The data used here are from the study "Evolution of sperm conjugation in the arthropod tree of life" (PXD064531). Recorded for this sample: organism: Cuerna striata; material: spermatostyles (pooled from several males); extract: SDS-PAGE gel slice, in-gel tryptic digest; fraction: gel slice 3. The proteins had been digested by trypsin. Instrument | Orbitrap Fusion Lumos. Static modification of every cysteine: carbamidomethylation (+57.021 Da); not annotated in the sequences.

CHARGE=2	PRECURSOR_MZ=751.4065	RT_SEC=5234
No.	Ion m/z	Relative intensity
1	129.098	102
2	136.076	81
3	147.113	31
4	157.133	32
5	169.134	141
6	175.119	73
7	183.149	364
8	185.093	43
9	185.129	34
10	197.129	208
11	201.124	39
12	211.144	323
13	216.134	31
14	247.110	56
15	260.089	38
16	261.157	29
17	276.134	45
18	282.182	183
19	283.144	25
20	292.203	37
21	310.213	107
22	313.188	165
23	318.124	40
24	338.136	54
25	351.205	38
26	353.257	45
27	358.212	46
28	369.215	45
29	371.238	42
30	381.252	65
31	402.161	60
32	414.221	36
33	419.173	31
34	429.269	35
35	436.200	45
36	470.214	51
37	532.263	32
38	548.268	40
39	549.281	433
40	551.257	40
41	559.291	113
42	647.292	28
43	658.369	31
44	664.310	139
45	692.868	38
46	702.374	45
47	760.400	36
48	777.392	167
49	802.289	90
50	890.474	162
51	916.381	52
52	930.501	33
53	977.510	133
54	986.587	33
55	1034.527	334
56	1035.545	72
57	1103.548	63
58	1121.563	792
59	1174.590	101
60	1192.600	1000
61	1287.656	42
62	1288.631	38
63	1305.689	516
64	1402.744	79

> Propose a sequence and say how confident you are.
VPLASGSLIDLTCR
Certainty: 0.99

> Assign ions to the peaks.
175.119 -> y1 | 436.200 -> y3 | 549.281 -> y4 | 664.310 -> y5 | 777.392 -> y6 | 890.474 -> y7 | 977.510 -> y8 | 1034.527 -> y9 | 1121.563 -> y10 | 1192.600 -> y11 | 1305.689 -> y12 | 1402.744 -> y13 | 197.129 -> b2 | 310.213 -> b3 | 381.252 -> b4 | 318.124 -> y2-NH3 | 419.173 -> y3-NH3 | 532.263 -> y4-NH3 | 1103.548 -> y10-H2O | 1174.590 -> y11-H2O | 692.868 -> y13-H2O 2+ | 292.203 -> b3-H2O | 169.134 -> a2 | 353.257 -> a4 | 157.133 -> internal LA-CO | 183.149 -> internal PL-CO | 185.129 -> internal LA | 201.124 -> internal SL | 211.144 -> internal PL | 282.182 -> internal PLA | 369.215 -> internal PLAS